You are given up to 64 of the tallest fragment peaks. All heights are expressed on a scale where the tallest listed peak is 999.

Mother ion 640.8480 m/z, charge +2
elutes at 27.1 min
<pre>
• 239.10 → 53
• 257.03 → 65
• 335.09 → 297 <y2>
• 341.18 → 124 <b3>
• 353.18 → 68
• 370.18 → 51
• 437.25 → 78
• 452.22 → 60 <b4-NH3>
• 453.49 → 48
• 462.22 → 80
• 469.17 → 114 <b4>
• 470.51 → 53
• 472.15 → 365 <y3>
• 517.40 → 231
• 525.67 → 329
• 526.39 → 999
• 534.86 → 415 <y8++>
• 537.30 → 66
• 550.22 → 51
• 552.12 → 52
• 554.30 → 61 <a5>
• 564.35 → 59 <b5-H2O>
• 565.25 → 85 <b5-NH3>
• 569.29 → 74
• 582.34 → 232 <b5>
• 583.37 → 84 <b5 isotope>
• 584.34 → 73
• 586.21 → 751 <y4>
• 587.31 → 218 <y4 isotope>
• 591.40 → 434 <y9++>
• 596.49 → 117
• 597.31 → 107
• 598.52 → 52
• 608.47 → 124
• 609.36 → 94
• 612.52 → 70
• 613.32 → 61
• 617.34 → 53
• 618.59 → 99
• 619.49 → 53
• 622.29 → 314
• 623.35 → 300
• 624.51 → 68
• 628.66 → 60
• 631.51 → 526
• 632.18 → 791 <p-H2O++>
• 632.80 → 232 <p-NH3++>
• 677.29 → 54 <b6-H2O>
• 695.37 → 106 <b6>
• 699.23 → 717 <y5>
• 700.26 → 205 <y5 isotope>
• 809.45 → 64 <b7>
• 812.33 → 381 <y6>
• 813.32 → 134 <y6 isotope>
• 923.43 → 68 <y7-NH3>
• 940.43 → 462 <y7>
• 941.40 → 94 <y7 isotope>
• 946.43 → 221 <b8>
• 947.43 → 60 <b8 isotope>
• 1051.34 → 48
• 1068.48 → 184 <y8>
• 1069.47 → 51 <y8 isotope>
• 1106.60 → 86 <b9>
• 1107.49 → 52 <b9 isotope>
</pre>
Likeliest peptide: VLQQLLNHC(+57.02)R (confidence 99%)
Modified residues: carbamidomethylation on C9 | Elemental formula: C54H93N19O15S | Error: -0.4 ppm | Share of listed intensity explained: 62% | Observed mass: 1279.681 Da

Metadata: Experimental condition: run type: standard; material: synthetic tryptic peptide pool. MS2 spectra: CID, acquired on Orbitrap Fusion ETD. Fragments were measured at unit resolution, so match them within 0.5 m/z. Source: synthetic peptides.